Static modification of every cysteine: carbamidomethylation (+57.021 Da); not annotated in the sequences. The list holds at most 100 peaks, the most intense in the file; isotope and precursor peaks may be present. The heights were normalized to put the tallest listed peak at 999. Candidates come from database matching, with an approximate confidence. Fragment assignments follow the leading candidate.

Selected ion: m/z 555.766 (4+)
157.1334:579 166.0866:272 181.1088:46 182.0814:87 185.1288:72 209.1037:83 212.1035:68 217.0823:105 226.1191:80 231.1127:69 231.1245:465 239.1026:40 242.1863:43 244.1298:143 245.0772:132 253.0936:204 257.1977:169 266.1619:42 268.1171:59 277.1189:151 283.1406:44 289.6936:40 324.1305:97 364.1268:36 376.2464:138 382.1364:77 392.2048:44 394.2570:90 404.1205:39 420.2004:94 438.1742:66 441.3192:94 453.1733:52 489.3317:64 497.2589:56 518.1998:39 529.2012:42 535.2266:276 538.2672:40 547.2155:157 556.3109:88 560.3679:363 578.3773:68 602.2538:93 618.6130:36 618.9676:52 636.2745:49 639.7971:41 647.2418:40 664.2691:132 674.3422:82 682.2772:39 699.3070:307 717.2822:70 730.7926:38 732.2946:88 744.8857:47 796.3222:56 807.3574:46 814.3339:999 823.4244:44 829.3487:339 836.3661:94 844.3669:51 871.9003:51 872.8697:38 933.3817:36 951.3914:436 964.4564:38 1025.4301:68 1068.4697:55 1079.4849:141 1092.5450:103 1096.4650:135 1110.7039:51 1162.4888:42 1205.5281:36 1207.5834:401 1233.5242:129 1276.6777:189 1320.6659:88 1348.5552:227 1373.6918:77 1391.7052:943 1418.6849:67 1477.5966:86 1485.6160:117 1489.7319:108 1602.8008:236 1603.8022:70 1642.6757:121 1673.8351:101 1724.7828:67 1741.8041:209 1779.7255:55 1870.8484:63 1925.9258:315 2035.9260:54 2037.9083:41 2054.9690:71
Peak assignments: y1 +F at 166.0866 | y4 +HDE at 547.2155 | y6 +NA at 732.2946 | y7 +P at 829.3487 | y14 at 1642.6757 | y15 +H at 1779.7255 | y17 +KK at 2035.9260 | b2 +AI at 185.1288 | b4 +KK at 441.3192 | b5 +H at 578.3773 | b5++ at 289.6936 | b11 at 1276.6777 | b12 +D at 1391.7052 | b13++ +P at 744.8857 | b14 +N at 1602.8008 | b15 +A at 1673.8351 | b17 +HD at 1925.9258 | b18 +E at 2054.9690 | y2-H2O at 277.1189 | y4-H2O at 529.2012 | b5-H2O at 560.3679 | b12-H2O at 1373.6918 | a2 at 157.1334 | internal PNA at 283.1406 | internal AHD at 324.1305 | internal HDE-H2O at 364.1268 | internal HDE at 382.1364 | internal KKH at 394.2570 | internal PNAH at 420.2004 | internal NAHD at 438.1742 | internal AHDE at 453.1733 | internal PNAHD at 535.2266 | internal PNAHDE at 664.2691 | internal PDRNTD at 699.3070 | b14 isotope at 1603.8022
Best hit: AIKKHPDRNTDDPNAHDEF
Estimated probability: 0.99
Mods: none
Molecular formula: C94H142N30O33
Explained intensity: 45%
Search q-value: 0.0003
From protein: DnaJ homolog subfamily C member 10 (dnj-27, Q9XWE1)
Protein's organism: Caenorhabditis elegans
Precursor neutral mass: 2219.035 Da

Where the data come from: Material from Caenorhabditis elegans was analysed. Sample details: strain: syp-4::ha(ie29); gfp::cosa-1(meIs8); genotype: HA-tagged SYP-4, GFP-tagged COSA-1; material: meiotic nuclei from germline; time: young adult (48 hours after L1); medium: peptone-enriched nematode growth medium with E. coli OP50; treatment: bait: anti-HA antibody (SYP-4::HA); extract: anti-HA immunoprecipitation, in-gel digestion. Enzymatic digestion was performed using chymotrypsin.